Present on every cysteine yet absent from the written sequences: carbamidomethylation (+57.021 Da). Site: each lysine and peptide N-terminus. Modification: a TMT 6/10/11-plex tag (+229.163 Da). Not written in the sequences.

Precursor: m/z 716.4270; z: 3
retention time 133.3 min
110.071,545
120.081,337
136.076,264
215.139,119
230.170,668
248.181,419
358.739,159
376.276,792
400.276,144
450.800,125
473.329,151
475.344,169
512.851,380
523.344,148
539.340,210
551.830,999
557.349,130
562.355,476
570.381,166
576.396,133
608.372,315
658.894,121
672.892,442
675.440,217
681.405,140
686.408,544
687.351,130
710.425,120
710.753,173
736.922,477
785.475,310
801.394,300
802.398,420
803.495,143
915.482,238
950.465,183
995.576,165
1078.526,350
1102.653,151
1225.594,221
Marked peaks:
- 376.276: y1
- 562.355: y2
- 675.440: y3
- 803.495: y4
- 358.739: b2(2+)
- 450.800: b4(2+)
- 1102.653: b6
- 551.830: b6(2+)
- 608.372: b7(2+)
- 672.892: b8(2+)
- 736.922: b9(2+)
- 710.425: p-H2O(3+)
- 710.753: p-NH3(3+)
- 230.170: tag ion
Best match: KEAISDLEQLWK
Match probability: 99%
Modified residues: only the fixed ones
Molecular formula: C90[13C]12H166N19[15N]3O27
Error: -0.7 ppm
Backbone bonds with an ion: 8 of 11
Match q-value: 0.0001
Protein: Signal recognition particle subunit SRP72 (SRP72, A0ABI7W306)
Species: Felis catus

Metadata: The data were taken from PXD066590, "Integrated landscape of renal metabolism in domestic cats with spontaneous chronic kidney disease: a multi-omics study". The sample was sourced from Felis catus. Conditions of this sample: material: kidney medulla. Protease used: trypsin. Run on Orbitrap Fusion Lumos.